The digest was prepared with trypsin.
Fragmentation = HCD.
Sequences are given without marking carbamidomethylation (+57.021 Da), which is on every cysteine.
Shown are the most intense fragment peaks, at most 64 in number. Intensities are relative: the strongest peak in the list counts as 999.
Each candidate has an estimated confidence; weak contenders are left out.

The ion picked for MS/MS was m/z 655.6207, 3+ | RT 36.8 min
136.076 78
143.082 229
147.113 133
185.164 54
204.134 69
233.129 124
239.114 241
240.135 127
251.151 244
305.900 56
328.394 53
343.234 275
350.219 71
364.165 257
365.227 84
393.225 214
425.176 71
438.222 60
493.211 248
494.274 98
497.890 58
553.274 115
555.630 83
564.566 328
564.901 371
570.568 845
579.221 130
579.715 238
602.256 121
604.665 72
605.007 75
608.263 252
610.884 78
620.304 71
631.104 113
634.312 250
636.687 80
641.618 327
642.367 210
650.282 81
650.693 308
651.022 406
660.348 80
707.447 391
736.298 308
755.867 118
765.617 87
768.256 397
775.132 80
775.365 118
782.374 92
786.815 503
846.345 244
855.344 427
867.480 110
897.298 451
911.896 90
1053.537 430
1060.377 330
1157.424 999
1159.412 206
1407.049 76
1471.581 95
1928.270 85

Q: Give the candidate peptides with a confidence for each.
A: (carb)-VIHTGEKPYECDECGK
How sure: near certain

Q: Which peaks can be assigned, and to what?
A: y9 at 1157.424; y14 3+ at 570.568; y13 2+ at 786.815; y7 at 897.298; y14 2+ at 855.344; y6 at 768.256; y8 at 1060.377; y12 2+ at 736.298; y3 at 364.165; y15 3+ at 608.263; y4 at 493.211; y14-H2O 2+ at 846.345; internal IH at 251.151; internal HT at 239.114; b1 at 143.082; b3 at 393.225; y1 at 147.113; y9 2+ at 579.221; b4 at 494.274; y12 at 1471.581; y15 2+ at 911.896; a3 at 365.227; immonium Y at 136.076; internal HTGE at 425.176; y2 at 204.134